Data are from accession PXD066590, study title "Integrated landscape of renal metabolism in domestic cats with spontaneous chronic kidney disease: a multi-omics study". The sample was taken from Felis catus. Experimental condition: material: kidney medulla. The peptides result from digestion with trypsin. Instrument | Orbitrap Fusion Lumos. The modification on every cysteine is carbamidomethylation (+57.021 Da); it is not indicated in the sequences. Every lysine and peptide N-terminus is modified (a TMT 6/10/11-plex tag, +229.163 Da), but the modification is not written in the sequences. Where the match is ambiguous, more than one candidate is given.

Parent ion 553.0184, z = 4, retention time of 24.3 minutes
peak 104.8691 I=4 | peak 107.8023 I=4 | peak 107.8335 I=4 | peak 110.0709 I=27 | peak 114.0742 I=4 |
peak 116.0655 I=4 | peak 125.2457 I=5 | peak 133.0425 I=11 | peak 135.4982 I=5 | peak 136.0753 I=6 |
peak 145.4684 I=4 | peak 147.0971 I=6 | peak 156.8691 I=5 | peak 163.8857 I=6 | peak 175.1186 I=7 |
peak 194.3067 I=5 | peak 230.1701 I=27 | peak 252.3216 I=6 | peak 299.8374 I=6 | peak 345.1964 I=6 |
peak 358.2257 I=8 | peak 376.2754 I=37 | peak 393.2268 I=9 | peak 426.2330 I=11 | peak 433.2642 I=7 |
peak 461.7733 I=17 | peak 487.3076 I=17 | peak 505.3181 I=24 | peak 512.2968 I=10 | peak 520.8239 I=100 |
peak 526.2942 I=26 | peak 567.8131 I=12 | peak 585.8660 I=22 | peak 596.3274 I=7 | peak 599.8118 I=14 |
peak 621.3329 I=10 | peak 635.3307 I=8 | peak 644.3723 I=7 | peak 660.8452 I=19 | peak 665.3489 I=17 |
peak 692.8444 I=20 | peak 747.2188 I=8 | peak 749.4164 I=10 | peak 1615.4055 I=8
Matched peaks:
133.0425 C(cam) immonium
136.0753 Y immonium
230.1701 cleaved tag
345.1964 b1
376.2754 y1
433.2642 b3^2+
461.7733 b4^2+
487.3076 y2-H2O
505.3181 y2
526.2942 b5^2+
599.8118 b6^2+
635.3307 b7^2+
665.3489 y3
692.8444 b8^2+
Sequence: DKYGEM(+15.99)ADCCEK
How sure: near certain
Modifications: oxidation on M6
Chemical formula: C83[13C]12H152N19[15N]3O31S3
Matched intensity: 41%
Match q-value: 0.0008
Measured neutral mass: 2208.044 Da